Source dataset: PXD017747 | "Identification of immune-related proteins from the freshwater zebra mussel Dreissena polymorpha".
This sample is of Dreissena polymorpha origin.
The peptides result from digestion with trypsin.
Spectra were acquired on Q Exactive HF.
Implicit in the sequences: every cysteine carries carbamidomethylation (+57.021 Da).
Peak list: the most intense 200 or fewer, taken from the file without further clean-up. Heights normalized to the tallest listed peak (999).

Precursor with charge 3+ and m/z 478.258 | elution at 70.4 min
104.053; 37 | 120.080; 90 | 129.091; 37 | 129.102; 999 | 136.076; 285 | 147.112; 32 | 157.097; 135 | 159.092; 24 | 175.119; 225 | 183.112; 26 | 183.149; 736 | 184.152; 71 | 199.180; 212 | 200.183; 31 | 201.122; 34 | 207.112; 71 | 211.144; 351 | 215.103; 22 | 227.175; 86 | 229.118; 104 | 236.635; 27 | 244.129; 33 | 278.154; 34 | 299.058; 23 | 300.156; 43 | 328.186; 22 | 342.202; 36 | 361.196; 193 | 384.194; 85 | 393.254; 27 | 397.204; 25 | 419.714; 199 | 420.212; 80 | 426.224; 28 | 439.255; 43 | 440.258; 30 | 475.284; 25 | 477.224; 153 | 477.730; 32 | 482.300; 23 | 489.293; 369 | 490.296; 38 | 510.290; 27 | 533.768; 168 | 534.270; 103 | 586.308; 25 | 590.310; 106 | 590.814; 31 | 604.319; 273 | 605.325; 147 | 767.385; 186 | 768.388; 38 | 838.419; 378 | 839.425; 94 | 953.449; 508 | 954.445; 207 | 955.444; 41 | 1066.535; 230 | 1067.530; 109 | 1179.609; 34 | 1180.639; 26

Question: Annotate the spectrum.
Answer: a2 = 129.10 | PL-CO internal = 183.15 | y7 = 953.45 | y6 = 838.42 | y3 = 489.29 | PL internal = 211.14 | imm(Y) = 136.08 | y4 = 604.32 | y8 = 1066.54 | y1 = 175.12 | LL-CO internal = 199.18 | y7+i = 954.45 | y6(2+) = 419.71 | y2 = 361.20 | y5 = 767.39 | y8(2+) = 533.77 | y4+i = 605.33 | b2 = 157.10 | y8+i = 1067.53 | y9(2+) = 590.31 | LD internal = 229.12 | y8(2+)+i = 534.27 | y6+i = 839.43 | LL internal = 227.18 | y5(2+) = 384.19 | PL-CO internal+i = 184.15 | PLLD internal = 439.26 | LDA internal = 300.16 | y7+2i = 955.44 | y5+i = 768.39 | y3+i = 490.30 | LLD internal = 342.20 | LD-CO internal = 201.12 | y9 = 1179.61 | DK internal = 244.13 | y9(2+)+i = 590.81 | LL-CO internal+i = 200.18 | y10(3+) = 426.22 | PLLDA internal = 510.29 | y3-NH3(2+) = 236.64 | y4-H2O = 586.31 | imm(W) = 159.09

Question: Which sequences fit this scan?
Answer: GVPLLDAYDKWR
How sure: 99%